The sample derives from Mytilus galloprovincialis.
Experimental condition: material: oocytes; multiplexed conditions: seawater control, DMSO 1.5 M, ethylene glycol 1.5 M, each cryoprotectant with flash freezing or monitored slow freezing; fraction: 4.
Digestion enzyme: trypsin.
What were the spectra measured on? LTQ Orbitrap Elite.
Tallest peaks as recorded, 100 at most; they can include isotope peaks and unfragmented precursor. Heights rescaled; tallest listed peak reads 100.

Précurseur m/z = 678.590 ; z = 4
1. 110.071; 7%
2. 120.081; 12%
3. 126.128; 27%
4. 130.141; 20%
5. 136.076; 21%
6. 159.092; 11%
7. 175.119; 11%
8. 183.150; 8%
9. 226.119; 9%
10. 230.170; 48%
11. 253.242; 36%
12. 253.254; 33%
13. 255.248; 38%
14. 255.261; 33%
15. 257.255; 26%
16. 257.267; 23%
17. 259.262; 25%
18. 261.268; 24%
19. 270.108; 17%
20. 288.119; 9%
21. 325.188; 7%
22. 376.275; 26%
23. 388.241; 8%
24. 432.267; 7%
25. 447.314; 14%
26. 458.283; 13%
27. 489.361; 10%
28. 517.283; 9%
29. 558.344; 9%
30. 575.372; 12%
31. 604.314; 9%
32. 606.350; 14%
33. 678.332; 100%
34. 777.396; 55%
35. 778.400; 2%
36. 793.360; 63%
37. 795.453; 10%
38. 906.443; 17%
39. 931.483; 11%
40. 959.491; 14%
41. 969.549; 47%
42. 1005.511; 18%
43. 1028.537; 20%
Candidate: [TMT6plex]-TTMDDLPQPTGSWQEGYQAK[TMT6plex]
Confidence: 90%
Chemical formula: C113[13C]8H185N27[15N]2O39S
Theoretical neutral mass: 2710.3314 Da
Share of listed intensity explained: 31%
Source protein: Deltamethrin resistance protein prag01 domain-containing protein (MGAL_10B012472, A0A8B6CSF1)
Protein positions: 40-59
Protein's organism: Mytilus galloprovincialis
Precursor neutral mass: 2710.331 Da
Stretches of unproven order: T1-T2, M3-D5, P7-E15, G16-Y17
Explained peaks:
- 126.128: reporter ion
- 130.141: reporter ion
- 136.076: Y immonium
- 159.092: W immonium
- 230.170: intact tag
- 376.275: y1
- 432.267: b2
- 447.314: y2
- 558.344: y3-NH3
- 575.372: y3
- 793.360: b5
- 795.453: y5
- 906.443: b6